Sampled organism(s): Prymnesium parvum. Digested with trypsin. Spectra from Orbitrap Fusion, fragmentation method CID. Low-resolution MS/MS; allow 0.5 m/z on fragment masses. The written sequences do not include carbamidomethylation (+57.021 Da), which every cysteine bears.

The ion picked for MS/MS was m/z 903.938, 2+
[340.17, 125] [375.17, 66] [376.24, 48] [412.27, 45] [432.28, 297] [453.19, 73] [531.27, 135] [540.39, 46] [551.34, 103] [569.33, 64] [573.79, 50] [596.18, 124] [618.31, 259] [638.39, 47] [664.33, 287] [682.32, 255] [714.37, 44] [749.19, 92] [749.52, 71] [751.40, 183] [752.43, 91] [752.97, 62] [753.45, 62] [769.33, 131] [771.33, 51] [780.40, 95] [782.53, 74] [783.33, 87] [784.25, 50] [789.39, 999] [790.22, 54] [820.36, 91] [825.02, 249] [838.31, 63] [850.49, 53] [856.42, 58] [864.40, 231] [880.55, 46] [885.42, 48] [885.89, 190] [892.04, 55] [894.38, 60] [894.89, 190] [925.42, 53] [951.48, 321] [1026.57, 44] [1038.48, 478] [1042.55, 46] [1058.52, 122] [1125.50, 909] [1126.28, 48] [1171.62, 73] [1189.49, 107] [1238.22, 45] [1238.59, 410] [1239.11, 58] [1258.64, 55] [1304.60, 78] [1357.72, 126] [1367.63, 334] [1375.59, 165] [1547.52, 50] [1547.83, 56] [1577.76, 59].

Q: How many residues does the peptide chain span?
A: Residues: 18.

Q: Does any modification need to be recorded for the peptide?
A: Modifications to report: none.

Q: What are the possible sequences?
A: GTAPIELSSSDMSVGDLK
Probability: 0.99

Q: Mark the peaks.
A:
375.17,y3
412.27,a5
432.28,y4
531.27,y5
551.34,b6-H2O
569.33,b6
618.31,y6
664.33,b7-H2O
682.32,b7
749.19,y7
751.40,b8-H2O
752.43,b8-H2O M+1
769.33,b8
780.40,y15-H2O 2+
789.39,y15 2+
825.02,y16 2+
856.42,b9
864.40,y8
894.89,parent-H2O 2+
925.42,b10-H2O
951.48,y9
1038.48,y10
1058.52,b11
1125.50,y11
1171.62,b12-H2O
1189.49,b12
1238.59,y12
1258.64,b13-H2O
1357.72,b14-H2O
1367.63,y13
1375.59,b14
1577.76,y15

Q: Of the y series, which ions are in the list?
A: y3, y4, y5, y6, y7, y8, y9, y10, y11, y12, y13, y15 and y16.

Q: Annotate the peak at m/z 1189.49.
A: m/z 1189.49 is assigned as b12, that is, the first 12 residues (GTAPIELSSSDM), charge 1+.